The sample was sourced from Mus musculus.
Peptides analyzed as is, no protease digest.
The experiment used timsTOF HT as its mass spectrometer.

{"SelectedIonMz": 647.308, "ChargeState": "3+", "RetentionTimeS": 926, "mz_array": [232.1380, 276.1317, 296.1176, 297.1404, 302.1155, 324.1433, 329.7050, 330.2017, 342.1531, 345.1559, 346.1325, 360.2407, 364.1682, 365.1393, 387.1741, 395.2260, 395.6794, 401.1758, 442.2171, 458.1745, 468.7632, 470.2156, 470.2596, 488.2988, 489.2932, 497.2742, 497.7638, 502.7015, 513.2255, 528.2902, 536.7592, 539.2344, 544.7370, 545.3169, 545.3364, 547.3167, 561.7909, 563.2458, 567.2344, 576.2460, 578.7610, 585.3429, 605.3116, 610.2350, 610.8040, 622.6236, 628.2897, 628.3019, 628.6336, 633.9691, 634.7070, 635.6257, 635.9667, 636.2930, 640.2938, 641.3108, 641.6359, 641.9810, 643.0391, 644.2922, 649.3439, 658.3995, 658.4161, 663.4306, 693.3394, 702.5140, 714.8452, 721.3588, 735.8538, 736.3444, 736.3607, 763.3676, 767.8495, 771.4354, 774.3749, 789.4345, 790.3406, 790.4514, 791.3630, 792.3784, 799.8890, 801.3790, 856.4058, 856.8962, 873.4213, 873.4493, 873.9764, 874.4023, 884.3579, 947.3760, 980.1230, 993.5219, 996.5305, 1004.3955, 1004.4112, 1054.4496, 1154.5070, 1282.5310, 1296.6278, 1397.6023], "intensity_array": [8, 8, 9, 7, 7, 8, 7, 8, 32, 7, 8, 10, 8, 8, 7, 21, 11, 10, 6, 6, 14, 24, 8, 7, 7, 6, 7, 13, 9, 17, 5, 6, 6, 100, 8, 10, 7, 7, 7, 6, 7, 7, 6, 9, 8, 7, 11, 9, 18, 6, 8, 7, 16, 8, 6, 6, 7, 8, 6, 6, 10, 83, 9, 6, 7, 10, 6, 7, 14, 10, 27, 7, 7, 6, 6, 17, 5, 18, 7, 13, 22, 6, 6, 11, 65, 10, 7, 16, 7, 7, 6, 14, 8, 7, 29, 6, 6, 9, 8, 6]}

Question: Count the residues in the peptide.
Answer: 18 residues long.

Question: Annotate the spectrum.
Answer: 232.1380 = y2; 360.2407 = y3; 488.2988 = y4; 545.3169 = y5; 658.3995 = y6; 329.7050 = y6^2+; 789.4345 = y7; 395.2260 = y7^2+; 468.7632 = y8^2+; 993.5219 = y9; 497.2742 = y9^2+; 561.7909 = y10^2+; 605.3116 = y11^2+; 1296.6278 = y12; 735.8538 = y14^2+; 799.8890 = y15^2+; 873.4213 = y16^2+; 628.3019 = y17^3+; 342.1531 = b3; 470.2156 = b4; 947.3760 = b9; 1004.4112 = b10; 502.7015 = b10^2+; 576.2460 = b11^2+; 1282.5310 = b12; 528.2902 = y5-NH3; 791.3630 = y15-NH3^2+; 324.1433 = b3-H2O; 539.2344 = b5-H2O; 567.2344 = b11-H2O^2+; 874.4023 = b17-H2O^2+; 641.3108 = precursor-H2O^3+; 641.6359 = precursor-NH3^3+; 628.6336 = y17^3+ isotope

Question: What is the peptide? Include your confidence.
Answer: {"GHFQSSSSEGFMLGQKGR": 0.99}